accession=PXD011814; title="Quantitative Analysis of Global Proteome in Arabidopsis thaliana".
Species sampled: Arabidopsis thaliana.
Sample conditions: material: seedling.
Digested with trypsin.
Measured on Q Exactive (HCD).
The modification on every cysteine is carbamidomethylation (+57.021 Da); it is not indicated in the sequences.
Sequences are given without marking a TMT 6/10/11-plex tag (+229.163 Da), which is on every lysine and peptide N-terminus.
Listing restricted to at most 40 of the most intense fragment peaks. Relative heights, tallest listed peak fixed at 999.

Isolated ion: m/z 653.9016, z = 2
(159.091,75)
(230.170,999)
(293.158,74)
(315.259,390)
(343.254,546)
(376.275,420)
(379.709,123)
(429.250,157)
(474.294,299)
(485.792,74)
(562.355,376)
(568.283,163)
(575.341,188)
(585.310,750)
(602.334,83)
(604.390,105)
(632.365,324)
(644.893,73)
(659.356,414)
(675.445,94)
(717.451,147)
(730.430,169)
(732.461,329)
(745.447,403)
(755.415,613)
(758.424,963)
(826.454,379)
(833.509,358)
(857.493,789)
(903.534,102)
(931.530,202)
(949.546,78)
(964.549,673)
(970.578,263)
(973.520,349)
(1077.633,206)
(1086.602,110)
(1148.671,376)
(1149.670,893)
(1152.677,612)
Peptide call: IMTGLWK
Estimated confidence: 0.99
Alternatives: none close
Chemical formula: C56[13C]8H105N11[15N]2O13S; Calculated monoisotopic mass: 1305.7885 Da; Precursor error: +0.1 ppm; Share of listed intensity explained: 44%; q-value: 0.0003; Neutral mass: 1305.789 Da; Stretches of unproven order: none
What each peak is: imm W at 159.091, whole tag at 230.170, a1 at 315.259, b1 at 343.254, y1 at 376.275, b2 at 474.294, y2 at 562.355, b3 at 575.341, b4 at 632.365, precursor-H2O++ at 644.893, y3 at 675.445, a5 at 717.451, y4 at 732.461, b5 at 745.447, y5 at 833.509, a6 at 903.534, b6 at 931.530, y6 at 964.549